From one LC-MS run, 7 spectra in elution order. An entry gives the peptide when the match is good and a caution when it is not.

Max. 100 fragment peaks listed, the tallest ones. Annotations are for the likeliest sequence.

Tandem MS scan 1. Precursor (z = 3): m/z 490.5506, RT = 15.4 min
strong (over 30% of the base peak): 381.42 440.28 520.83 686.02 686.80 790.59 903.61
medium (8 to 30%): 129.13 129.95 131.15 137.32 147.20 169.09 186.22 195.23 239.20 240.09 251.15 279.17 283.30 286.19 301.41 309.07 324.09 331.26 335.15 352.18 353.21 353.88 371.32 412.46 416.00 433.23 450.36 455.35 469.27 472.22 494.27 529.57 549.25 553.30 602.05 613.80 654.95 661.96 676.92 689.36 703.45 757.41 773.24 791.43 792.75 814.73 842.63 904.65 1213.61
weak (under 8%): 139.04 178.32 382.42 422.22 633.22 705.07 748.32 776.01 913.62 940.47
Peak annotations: 335.15 (y2), 472.22 (y3), 529.57 (y4), 689.36 (y5), 790.59 (y6), 903.61 (y7), 520.83 (y8++), 613.80 (y10++), 686.02 (y12++), 455.35 (y3-NH3), 549.25 (y9++ or b6-H2O), 791.43 (y6 iso1), 904.65 (y7 iso1)
Peptide call: VSGEGHITC[+57.0215]GHC[+57.0215]R (prob. 99%)
Molecular formula: C57H92N22O20S2; Monoisotopic mass: 1468.6300 Da; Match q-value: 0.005; Residues the ladder does not order: S2-G3, E4-G5, C12-R13

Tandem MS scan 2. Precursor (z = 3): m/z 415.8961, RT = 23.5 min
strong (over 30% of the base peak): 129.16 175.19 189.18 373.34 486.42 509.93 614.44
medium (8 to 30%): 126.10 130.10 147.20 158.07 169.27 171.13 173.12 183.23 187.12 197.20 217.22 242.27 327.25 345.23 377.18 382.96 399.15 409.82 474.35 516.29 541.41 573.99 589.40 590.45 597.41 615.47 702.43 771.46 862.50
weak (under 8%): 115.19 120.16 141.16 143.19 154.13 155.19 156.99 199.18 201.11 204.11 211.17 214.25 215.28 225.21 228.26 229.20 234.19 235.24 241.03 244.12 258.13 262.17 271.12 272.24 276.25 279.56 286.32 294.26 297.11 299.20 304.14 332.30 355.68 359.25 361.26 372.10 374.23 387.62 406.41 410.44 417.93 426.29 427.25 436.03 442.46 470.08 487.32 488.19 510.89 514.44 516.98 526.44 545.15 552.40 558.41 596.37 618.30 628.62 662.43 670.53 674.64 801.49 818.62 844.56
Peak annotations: 175.19 (y1), 558.41 (y4), 409.82 (y6++), 474.35 (y7++), 509.93 (y8++), 573.99 (y9++), 382.96 (y9+++), 228.26 (b2), 299.20 (b3), 158.07 (y1-NH3), 541.41 (y4-NH3 or b5-H2O)
Peptide call: VKAEMENLRR (prob. 75%)

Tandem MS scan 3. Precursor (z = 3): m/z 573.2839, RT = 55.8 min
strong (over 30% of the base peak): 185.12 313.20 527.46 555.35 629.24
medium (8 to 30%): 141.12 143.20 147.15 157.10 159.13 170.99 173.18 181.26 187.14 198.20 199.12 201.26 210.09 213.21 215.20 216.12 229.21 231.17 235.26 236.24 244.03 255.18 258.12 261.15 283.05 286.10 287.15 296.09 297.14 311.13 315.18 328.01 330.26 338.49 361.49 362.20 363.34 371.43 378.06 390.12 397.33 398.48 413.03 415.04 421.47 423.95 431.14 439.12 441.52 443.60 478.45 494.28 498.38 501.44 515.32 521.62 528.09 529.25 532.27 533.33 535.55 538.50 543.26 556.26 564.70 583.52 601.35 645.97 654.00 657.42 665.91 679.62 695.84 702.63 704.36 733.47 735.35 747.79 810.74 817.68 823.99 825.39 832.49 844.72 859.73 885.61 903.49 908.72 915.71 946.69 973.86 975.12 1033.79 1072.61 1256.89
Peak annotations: 527.46 (y5), 629.24 (y12++), 702.63 (y13++), 823.99 (y16++), 187.14 (b2), 244.03 (b3), 315.18 (b4), 532.27 (b11++), 297.14 (b4-H2O), 159.13 (a2)
Peptide call: ADGAM[+15.9949]DAGNMLKPALAR (prob. 35%); or ADGAMDAGNM[+15.9949]LKPALAR (prob. 30%)

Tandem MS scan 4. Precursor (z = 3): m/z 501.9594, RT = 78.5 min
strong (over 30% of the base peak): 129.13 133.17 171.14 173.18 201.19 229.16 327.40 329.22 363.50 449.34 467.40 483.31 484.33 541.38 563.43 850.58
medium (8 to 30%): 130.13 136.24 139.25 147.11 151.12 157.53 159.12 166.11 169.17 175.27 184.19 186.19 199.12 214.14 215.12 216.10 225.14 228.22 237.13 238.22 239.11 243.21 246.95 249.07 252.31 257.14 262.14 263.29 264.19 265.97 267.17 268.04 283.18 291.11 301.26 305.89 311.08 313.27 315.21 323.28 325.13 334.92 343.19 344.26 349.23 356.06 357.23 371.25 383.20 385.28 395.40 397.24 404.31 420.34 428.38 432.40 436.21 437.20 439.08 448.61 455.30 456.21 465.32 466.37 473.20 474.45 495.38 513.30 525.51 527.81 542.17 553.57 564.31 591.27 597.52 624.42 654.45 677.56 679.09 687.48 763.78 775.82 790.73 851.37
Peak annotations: 147.11 (y1), 262.14 (y2), 363.50 (y3), 563.43 (y5), 850.58 (y8), 357.23 (b3), 428.38 (b4), 541.38 (b5), 654.45 (b6), 129.13 (y1-H2O), 329.22 (a3), 564.31 (y5 iso1)
Peptide call: KIDAIISSLSITDK (prob. 85%)
Molecular formula: C66H118N16O23; Monoisotopic mass: 1502.8556 Da; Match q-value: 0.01; Residues the ladder does not order: K1-D3, S7-L9, S10-I11

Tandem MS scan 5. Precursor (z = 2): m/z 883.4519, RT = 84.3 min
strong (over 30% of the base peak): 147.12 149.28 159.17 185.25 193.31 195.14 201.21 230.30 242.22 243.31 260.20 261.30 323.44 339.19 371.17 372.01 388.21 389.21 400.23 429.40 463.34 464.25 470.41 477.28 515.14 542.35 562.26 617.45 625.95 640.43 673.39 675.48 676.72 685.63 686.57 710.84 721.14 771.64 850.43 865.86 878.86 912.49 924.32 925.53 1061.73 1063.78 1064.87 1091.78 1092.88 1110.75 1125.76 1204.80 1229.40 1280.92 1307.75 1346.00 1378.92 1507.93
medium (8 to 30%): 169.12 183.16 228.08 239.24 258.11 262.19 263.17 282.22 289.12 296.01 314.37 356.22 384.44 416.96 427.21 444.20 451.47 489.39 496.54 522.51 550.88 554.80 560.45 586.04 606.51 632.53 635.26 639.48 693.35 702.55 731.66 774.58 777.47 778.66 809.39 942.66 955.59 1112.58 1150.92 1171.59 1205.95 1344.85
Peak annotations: 147.12 (y1), 260.20 (y2), 388.21 (y3), 774.58 (y7), 1091.78 (y10), 1204.80 (y11), 721.14 (y13++), 771.64 (y14++), 463.34 (b4), 562.26 (b5), 675.48 (b6), 1378.92 (b13), 242.22 (y2-H2O), 464.25 (b4 iso1), 1092.88 (y10 iso1), 1205.95 (y11 iso1)
Peptide call: [-17.0265]-QLTHVLSDDSVAEQLK (prob. 75%)

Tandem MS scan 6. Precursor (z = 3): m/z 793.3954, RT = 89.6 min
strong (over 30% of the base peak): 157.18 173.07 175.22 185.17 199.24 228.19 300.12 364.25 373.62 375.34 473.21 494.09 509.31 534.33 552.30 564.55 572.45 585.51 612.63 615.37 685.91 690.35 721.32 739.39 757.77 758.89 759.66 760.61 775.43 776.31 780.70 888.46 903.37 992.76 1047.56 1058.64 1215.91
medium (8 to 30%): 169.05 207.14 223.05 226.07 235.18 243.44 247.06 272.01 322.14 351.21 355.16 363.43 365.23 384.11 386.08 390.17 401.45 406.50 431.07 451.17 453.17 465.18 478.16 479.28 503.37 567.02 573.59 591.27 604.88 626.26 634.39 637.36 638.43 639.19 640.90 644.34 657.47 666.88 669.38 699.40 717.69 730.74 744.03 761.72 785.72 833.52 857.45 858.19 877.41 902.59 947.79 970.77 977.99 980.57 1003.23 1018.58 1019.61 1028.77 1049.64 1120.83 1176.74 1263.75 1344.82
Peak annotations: 175.22 (y1), 375.34 (y3), 503.37 (y4), 612.63 (y10++), 669.38 (y11++), 157.18 (y1-H2O)
Peptide call: IEQLADEIENIYSDLEQLSR (prob. 40%)

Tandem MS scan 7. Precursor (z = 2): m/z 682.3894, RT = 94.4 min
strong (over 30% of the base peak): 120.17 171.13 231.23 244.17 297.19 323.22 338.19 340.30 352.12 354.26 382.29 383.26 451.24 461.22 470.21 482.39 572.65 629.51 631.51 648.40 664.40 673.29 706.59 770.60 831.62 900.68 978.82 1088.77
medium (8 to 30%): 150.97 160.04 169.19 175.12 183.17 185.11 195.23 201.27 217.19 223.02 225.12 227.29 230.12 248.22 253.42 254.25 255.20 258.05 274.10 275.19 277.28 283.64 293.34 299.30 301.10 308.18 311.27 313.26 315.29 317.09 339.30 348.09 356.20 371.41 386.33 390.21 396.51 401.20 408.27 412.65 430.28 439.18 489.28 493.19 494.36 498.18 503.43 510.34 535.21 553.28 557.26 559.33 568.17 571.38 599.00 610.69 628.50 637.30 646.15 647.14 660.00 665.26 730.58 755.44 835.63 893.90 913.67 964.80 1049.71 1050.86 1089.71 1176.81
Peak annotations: 175.12 (y1), 274.10 (y2), 371.41 (y3), 631.51 (y5), 730.58 (y6), 831.62 (y7), 978.82 (y8), 1049.71 (y9), 315.29 (b3), 386.33 (b4), 169.19 (b2-H2O), 297.19 (b3-H2O), 673.29 (precursor-H2O++), 120.17 (Imm-F)
Peptide call: VSQAFTVFLPVR (prob. 90%)
Molecular formula: C65H102N16O16; Monoisotopic mass: 1362.7660 Da; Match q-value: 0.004; Residues the ladder does not order: V1-Q3, F8-L9

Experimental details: The protein sample was treated with trypsin for digestion. Peptides were fragmented with HCD. MS2 resolution: low (0.5 m/z tolerance).